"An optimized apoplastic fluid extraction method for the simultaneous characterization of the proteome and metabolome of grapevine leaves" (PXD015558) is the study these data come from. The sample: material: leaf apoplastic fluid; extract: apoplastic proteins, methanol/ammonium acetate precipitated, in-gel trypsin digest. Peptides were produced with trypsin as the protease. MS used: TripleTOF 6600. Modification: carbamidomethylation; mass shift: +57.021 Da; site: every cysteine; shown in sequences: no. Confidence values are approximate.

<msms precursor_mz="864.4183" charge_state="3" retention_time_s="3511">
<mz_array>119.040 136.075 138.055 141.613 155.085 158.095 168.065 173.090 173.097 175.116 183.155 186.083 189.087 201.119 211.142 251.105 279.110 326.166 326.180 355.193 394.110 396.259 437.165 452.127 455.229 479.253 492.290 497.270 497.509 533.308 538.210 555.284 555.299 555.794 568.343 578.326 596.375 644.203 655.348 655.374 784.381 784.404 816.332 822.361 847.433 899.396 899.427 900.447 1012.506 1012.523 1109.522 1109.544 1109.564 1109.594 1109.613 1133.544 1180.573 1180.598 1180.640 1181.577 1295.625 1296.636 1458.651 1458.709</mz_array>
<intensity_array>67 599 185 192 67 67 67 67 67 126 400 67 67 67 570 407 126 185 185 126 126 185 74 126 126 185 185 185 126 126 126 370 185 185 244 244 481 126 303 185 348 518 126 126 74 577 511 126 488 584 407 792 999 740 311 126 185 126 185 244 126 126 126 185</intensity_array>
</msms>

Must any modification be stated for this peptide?
None.

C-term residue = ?
Arginine (R).

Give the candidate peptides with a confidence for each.
TAGGPLVATSYDYDAPIDEYGFIR, confident

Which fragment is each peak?
175.116 -> y1 | 492.290 -> y4 | 655.348 -> y5 | 784.404 -> y6 | 899.427 -> y7 | 1012.506 -> y8 | 1109.564 -> y9 | 555.284 -> y9^2 | 1180.598 -> y10 | 1295.625 -> y11 | 1458.709 -> y12 | 1181.577 -> y21^2 | 173.090 -> b2 | 497.270 -> b6 | 1133.544 -> b12 | 1296.636 -> b13 | 158.095 -> y1-17 | 155.085 -> b2-18 | 479.253 -> b6-18 | 578.326 -> b7-18 | 186.083 -> int. AGG | 326.166 -> int. PID | 136.075 -> imm(Y) | 555.794 -> y9^2 M+1

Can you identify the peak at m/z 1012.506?
The m/z 1012.506 peak is y8, meaning the last 8 residues (IDEYGFIR), charge 1+.

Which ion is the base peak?
The peak at m/z 1109.564 comes from y9, that is, the last 9 residues (PIDEYGFIR), charge 1+.

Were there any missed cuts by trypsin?
Zero.

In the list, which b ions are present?
b2, b6, b12 and b13.